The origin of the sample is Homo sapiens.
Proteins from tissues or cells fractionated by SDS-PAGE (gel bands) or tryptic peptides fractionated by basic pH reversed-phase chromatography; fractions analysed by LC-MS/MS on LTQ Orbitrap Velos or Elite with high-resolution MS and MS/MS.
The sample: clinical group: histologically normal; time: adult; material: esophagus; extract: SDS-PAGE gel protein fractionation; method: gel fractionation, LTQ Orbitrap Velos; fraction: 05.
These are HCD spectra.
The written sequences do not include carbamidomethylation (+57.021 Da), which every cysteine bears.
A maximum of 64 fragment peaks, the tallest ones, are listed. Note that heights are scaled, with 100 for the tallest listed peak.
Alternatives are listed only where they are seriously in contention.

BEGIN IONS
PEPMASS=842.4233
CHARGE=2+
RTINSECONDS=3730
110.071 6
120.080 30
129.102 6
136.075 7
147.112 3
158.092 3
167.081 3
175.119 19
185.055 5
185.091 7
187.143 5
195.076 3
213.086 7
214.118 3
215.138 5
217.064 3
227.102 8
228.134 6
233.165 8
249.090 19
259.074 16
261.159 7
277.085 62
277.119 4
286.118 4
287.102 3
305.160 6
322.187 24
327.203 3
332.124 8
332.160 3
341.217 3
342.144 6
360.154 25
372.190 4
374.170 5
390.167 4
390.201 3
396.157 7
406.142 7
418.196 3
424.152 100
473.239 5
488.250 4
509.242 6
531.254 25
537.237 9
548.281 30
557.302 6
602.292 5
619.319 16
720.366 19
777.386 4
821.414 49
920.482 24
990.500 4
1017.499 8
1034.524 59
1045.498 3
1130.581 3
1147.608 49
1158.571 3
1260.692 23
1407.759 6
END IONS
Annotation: 120.080 imm F, 158.092 y(1)-NH3, 175.119 y(1), 213.086 b(2)-CH4SO, 214.118 NV internal, 227.102 PE internal, 228.134 LN internal, 233.165 FL-CO internal, 249.090 a(2), 259.074 b(2)-H2O, 261.159 FL internal, 277.085 b(2), 277.119 EF internal, 305.160 y(2)-NH3, 322.187 y(2), 327.203 LNV internal, 341.217 LLN internal, 360.154 b(3)-CH4SO, 372.190 EFL-H2O internal, 374.170 PEF internal, 390.201 EFL internal, 396.157 a(3), 406.142 b(3)-H2O, 424.152 b(3), 473.239 b(4)-CH4SO, 509.242 a(4), 531.254 y(4)-NH3, 537.237 b(4), 548.281 y(4), 602.292 y(5)-NH3, 619.319 y(5), 720.366 y(6), 821.414 y(7), 920.482 y(8), 1017.499 y(9)-NH3, 1034.524 y(9), 1130.581 y(10)-NH3, 1147.608 y(10), 1260.692 y(11), 1407.759 y(12)
Leading candidate: M[Oxidation]EFLLNVTTAPEFR 99%
PTMs: oxidation on M1; Calculated mass: 1682.8338 Da; Mass error: -1.0 ppm; Explained intensity: 87%; Backbone bonds with an ion: 11 of 13; Source protein: Cytochrome b-c1 complex subunit 2, mitochondrial (UQCRC2, P22695); Protein positions: 134-147; Species: Homo sapiens